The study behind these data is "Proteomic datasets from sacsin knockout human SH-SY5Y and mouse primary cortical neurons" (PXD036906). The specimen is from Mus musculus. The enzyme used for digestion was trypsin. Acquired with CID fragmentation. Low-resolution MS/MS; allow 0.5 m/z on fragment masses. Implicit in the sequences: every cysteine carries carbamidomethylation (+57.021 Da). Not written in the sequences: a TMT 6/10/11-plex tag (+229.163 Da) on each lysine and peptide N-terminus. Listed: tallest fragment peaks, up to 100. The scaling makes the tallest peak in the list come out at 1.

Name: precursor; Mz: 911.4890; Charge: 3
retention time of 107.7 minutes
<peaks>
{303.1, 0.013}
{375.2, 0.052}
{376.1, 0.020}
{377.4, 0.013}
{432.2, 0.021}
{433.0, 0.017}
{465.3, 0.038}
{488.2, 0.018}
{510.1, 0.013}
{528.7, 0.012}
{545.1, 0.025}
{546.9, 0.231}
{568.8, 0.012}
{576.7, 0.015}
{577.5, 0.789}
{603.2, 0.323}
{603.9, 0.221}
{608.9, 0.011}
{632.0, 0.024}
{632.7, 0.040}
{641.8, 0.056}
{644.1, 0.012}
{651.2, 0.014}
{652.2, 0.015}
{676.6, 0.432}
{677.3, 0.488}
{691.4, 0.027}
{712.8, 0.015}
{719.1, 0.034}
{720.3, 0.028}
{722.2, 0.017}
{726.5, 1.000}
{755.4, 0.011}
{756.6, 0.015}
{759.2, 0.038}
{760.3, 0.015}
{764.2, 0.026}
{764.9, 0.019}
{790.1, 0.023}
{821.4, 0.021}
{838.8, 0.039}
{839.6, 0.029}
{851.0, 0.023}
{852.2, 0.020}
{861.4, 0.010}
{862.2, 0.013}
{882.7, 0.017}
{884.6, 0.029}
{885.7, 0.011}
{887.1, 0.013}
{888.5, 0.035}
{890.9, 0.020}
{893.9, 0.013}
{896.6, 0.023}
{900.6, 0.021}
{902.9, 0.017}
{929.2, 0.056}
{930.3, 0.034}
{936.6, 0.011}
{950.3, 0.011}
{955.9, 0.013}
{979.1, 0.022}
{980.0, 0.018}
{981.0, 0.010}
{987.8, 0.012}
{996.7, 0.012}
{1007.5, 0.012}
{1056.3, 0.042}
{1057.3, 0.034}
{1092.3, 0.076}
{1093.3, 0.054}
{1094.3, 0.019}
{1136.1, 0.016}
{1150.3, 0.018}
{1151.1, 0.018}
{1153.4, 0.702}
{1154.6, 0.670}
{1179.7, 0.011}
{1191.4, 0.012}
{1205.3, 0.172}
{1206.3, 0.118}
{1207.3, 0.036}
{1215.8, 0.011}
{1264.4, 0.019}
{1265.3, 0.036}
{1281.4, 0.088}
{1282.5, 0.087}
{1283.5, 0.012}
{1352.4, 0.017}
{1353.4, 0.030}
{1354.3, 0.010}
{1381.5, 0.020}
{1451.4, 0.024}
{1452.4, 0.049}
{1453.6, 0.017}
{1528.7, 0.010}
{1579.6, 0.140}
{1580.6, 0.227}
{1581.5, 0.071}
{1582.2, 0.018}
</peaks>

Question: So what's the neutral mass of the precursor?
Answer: The calculation (m/z − 1.00728) × 3 returns 2731.445 Da.

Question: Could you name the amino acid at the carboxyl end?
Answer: Arginine [R].

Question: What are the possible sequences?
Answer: {"TDLCPIYIFVQPPSLDVLEQR": "99%"}

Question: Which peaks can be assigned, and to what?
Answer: 545.1: y4, 546.9: b7^2+, 577.5: y10^2+, 603.2: b8^2+, 676.6: b9^2+, 719.1: b4, 726.5: b10^2+, 759.2: y6, 760.3: y6 isotope, 764.2: y13^2+, 790.1: b11^2+, 838.8: b12^2+, 929.2: b6, 930.3: b6 isotope, 1056.3: y9, 1057.3: y9 isotope, 1092.3: b7, 1093.3: b7 isotope, 1153.4: y10, 1205.3: b8, 1206.3: b8 isotope, 1281.4: y11, 1282.5: y11 isotope, 1451.4: b10, 1579.6: b11

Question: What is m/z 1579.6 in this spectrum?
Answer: m/z 1579.6 is due to b11, that is, the first 11 residues (TDLCPIYIFVQ), charge 1+.

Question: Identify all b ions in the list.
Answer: b4, b6, b7, b8, b9, b10, b11 and b12.

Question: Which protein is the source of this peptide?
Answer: Guanylate kinase (Guk1, Q64520), residues 113 to 133.